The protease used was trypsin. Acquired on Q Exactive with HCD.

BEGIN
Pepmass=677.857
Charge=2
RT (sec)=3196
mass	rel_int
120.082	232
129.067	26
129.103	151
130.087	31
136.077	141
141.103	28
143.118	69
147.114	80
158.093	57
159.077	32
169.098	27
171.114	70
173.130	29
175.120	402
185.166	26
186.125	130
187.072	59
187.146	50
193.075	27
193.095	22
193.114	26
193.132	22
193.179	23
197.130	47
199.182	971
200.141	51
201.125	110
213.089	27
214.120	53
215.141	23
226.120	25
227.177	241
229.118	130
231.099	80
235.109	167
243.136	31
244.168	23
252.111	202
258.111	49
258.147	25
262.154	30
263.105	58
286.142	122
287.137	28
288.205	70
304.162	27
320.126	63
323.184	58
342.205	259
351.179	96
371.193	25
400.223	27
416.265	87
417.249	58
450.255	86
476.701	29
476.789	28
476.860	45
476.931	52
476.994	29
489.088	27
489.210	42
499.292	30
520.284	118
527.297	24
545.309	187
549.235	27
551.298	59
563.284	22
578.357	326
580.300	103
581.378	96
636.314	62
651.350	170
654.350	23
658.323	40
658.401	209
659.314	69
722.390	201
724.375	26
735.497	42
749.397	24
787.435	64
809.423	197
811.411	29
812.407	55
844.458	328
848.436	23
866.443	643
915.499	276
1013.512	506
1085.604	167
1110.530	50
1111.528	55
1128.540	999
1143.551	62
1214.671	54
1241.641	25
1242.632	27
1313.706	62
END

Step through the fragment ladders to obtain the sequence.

Taking the precursor at m/z 677.857 with its charge of 2+, we get a neutral mass of 1353.699 Da.

Starting from water plus a proton (19.018), the y series reads from the C-terminus:
y1 175.120: +156.102 = R
y2 304.162: +129.042 = E
y3 417.249: +113.087 = L/I
y5 651.350: +234.101 = perhaps A + Y, or F + S, or H + P (order unknown)
y6 722.390: +71.040 = A
y7 809.423: +87.033 = S
y8 866.443: +57.020 = G
y9 1013.512: +147.069 = F
y10 1128.540: +115.028 = D
How far from the last y ion to MH+? 226.17 = perhaps L/I + L/I

b ladder, starting at 1.007 for a proton, read from the N-terminus:
b2 227.177: +226.170 = perhaps L/I + L/I
b3 342.205: +115.028 = D

Combined: [gap 226.170]DFGSA[gap 234.101]LER. These steps give only the mass of each gap. L = Leu or Ile.

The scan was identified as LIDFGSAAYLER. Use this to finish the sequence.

- LI: calculated 226.168, observed 226.170
- AY: calculated 234.100, observed 234.101
Total: 1353.693 Da calculated, 1353.699 Da from the precursor.

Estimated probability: 0.99
Matched peaks: 120.082 [immonium F], 136.077 [immonium Y], 158.093 [y1-NH3], 159.077 [int(SA)], 175.120 [y1], 199.182 [a2], 201.125 [int(ID-CO)], 215.141 [int(LE-CO)], 227.177 [b2], 229.118 [int(ID)], 235.109 [int(AY)], 243.136 [int(LE)], 263.105 [int(DF)], 287.137 [y2-NH3], 304.162 [y2], 320.126 [int(DFG)], 342.205 [b3], 400.223 [y3-NH3], 417.249 [y3], 563.284 [y4-NH3], 651.350 [y5], 722.390 [y6], 809.423 [y7], 848.436 [y8-H2O], 866.443 [y8], 1013.512 [y9], 1110.530 [y10-H2O], 1111.528 [y10-H2O isotope], 1128.540 [y10]